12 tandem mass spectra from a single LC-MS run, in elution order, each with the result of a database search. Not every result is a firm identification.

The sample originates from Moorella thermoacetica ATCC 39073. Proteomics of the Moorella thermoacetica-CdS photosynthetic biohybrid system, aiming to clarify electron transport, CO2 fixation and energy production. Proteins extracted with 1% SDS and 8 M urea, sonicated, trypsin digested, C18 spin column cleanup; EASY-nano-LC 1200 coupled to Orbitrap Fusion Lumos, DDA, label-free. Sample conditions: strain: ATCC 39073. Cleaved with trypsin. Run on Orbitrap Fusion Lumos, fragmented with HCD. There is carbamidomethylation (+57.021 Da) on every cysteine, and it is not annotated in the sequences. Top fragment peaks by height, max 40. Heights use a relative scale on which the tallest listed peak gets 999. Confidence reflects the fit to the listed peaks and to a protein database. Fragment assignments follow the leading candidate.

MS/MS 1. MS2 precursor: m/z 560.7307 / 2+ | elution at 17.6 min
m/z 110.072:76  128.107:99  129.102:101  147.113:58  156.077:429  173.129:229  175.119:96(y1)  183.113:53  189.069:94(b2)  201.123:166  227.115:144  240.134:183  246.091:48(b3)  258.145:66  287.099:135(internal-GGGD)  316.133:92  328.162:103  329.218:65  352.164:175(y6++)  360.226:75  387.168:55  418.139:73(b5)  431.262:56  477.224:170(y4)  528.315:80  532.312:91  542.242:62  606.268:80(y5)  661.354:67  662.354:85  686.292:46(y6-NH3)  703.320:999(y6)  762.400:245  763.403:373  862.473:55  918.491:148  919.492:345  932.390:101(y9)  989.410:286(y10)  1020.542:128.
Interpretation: MGGGDPEGNMR (0.99)
Precursor error: +2.8 ppm; Matched intensity: 38%; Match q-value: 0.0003
Further peaks fit a co-eluting peptide: VTGVTETAGGVK/2 at m/z 559.81, with y1 147.113, b2 201.123, b3 258.145, y4 360.226, y5 431.262, y6 532.312, y7 661.354, y8 762.400, y10 918.491

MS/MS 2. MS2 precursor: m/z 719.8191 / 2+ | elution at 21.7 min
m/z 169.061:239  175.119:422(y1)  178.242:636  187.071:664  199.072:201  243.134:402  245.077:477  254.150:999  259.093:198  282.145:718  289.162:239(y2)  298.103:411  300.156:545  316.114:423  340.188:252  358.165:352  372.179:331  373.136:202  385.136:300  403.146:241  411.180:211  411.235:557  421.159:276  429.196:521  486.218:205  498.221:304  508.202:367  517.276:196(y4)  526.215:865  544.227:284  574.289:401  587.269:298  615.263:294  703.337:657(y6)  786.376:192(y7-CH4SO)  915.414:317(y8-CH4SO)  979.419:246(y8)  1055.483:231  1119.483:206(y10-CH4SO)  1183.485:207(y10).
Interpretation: AALGM(ox)EM(ox)GEEVNR (0.90)
Precursor error: +0.6 ppm; Matched intensity: 18%; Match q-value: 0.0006

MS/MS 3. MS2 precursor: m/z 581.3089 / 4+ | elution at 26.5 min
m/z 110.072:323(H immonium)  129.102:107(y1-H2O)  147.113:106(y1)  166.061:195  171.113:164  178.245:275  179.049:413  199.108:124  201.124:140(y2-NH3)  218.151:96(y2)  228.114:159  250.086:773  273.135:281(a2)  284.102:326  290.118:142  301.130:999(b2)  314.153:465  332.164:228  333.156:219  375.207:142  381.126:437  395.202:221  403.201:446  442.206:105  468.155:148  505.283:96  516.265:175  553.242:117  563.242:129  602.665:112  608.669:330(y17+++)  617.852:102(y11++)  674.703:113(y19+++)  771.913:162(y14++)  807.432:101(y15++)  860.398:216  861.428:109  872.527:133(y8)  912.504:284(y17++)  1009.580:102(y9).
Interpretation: YHPTPLAHGNPQHTNLVQVAK (0.90)
Precursor error: +1.5 ppm; Matched intensity: 36%; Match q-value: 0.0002

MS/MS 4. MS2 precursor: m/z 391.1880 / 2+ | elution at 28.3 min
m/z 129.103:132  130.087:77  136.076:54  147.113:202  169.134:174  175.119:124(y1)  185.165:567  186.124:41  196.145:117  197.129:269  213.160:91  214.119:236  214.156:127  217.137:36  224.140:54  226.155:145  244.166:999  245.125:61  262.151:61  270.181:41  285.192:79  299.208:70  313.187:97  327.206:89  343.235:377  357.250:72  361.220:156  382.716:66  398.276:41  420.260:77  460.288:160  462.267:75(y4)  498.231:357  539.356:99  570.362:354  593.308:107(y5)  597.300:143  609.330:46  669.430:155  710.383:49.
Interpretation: GMMSSLR (0.90)
Precursor error: -1.0 ppm; Matched intensity: 5%; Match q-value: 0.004
Further peaks fit a co-eluting peptide: IVGGVIPK/2 at m/z 391.76, with y1 147.113, b2 213.160, y2 244.166, b3 270.181, y3 357.250, b6 539.356, y6 570.362, y7 669.430

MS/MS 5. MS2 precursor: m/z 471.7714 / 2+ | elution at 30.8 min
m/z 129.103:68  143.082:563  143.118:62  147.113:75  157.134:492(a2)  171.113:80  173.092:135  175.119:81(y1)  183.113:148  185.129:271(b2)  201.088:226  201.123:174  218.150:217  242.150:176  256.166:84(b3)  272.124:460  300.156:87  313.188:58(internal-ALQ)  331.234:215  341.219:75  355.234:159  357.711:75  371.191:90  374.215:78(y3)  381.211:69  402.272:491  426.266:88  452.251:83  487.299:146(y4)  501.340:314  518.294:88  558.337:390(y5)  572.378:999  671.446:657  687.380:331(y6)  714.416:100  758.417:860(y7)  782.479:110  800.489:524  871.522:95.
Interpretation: ALAEALQAR (0.50); else ALAEAIQAR (0.50)
Leucine and isoleucine cannot be told apart here.
Further peaks fit a co-eluting peptide: AAEVAVALAK/2 at m/z 471.79, with b2 143.082, y1 147.113, y2 218.150, b3 272.124, y3 331.234, b4 371.191, y4 402.272, y5 501.340, y6 572.378, y7 671.446, y8 800.489, y9 871.522

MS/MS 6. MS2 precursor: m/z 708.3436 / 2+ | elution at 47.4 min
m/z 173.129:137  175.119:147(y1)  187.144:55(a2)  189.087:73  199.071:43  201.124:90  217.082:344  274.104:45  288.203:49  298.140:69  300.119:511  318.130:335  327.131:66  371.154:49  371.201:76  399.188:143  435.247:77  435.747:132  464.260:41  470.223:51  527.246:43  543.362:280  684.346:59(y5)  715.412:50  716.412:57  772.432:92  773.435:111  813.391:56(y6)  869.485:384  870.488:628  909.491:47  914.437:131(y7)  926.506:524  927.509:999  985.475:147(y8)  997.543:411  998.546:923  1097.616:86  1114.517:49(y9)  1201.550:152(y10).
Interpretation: LTSEATEQFYAR (0.90)
Precursor error: -0.1 ppm; Matched intensity: 10%; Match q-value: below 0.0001
Further peaks fit a co-eluting peptide: TDTVAGPGGDAAILR/2 at m/z 707.37, with b2 217.082, y2 288.203, b3 318.130, y5 543.362, y7 715.412, y8 772.432, y9 869.485, y10 926.506, y11 997.543

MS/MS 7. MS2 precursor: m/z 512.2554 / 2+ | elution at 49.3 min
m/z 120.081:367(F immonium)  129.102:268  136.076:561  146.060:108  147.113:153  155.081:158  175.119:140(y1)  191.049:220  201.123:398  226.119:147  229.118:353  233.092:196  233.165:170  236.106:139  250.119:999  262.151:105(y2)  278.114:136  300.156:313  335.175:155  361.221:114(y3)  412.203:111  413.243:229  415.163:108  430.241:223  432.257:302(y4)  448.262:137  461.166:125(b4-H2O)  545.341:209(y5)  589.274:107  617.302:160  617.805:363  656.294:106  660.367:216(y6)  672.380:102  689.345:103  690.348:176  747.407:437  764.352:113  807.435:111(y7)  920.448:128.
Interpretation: ESFDLAVSR (0.90)
Precursor error: -6.9 ppm; Matched intensity: 19%; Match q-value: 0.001

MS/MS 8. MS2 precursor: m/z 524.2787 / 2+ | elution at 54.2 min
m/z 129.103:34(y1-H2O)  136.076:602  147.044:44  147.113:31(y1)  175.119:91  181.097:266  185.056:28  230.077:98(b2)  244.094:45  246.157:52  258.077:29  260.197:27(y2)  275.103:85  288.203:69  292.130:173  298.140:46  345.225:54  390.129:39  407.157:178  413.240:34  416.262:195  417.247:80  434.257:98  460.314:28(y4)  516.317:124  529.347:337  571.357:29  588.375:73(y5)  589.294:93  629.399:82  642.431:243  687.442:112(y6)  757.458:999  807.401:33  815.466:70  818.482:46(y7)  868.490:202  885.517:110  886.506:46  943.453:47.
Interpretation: DNMVQTVIK (0.90)
Precursor error: -0.2 ppm; Matched intensity: 9%; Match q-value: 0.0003
Further peaks fit a co-eluting peptide: YQDILAVAR/2 at m/z 524.79, with y1 175.119, y2 246.157, b2 292.130, y3 345.225, b3 407.157, y4 416.262, y5 529.347, y6 642.431, y7 757.458, y8 885.517

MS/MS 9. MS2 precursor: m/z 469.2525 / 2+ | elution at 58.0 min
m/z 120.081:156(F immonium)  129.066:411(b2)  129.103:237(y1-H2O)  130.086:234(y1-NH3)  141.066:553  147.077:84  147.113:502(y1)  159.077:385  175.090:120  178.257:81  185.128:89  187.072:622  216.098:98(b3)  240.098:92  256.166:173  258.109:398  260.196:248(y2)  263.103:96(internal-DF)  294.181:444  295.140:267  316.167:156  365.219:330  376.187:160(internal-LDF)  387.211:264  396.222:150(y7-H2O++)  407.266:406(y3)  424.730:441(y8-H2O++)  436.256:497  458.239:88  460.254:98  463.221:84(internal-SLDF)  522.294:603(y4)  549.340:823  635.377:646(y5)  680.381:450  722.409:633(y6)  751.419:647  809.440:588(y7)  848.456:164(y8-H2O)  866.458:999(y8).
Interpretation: AGSSLDFLK (0.99)
Precursor error: -1.3 ppm; Matched intensity: 51%; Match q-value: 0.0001
Further peaks fit a co-eluting peptide: ADAMLAAFK/2 at m/z 469.24, with b2 187.072, b3 258.109, y2 294.181, y3 365.219, y4 436.256, y5 549.340, y6 680.381, y7 751.419

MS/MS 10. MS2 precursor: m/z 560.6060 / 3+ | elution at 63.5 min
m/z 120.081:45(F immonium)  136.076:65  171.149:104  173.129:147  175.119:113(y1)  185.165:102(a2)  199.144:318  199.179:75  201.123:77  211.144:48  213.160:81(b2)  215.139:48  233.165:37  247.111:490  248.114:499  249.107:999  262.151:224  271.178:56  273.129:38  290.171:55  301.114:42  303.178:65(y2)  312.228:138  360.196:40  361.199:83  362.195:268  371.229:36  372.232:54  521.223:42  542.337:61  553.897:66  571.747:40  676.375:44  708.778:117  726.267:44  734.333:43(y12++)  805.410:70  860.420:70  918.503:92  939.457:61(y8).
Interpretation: LVEDFHSSISFDQR (0.90)
Precursor error: +0.6 ppm; Matched intensity: 10%; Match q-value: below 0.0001

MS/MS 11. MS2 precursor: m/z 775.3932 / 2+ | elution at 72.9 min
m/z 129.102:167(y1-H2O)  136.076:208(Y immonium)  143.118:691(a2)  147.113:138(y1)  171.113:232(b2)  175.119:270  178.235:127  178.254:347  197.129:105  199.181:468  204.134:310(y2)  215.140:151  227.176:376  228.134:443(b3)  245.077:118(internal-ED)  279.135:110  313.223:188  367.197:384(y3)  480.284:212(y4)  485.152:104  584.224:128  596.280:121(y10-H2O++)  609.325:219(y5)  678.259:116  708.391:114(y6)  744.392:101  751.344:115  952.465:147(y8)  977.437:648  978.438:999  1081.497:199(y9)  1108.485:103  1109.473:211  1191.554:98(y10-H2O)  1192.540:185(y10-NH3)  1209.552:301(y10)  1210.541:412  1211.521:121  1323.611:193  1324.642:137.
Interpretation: GLGIQEDEVELYGK (0.99)
Precursor error: +3.0 ppm; Matched intensity: 44%; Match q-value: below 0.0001

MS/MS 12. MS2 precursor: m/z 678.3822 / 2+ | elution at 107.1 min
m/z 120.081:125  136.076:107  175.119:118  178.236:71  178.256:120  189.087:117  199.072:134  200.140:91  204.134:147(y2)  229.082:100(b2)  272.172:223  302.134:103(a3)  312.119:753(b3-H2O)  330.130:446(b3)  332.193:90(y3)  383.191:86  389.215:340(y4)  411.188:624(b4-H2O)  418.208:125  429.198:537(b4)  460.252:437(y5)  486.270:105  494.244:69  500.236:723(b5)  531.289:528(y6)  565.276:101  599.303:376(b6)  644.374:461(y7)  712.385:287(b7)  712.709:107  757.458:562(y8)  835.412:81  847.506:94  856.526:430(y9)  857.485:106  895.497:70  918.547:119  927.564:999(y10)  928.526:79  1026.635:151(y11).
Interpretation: (ac)-ADTVAVILAAGQGK (0.99)
Precursor error: +3.1 ppm; Matched intensity: 78%; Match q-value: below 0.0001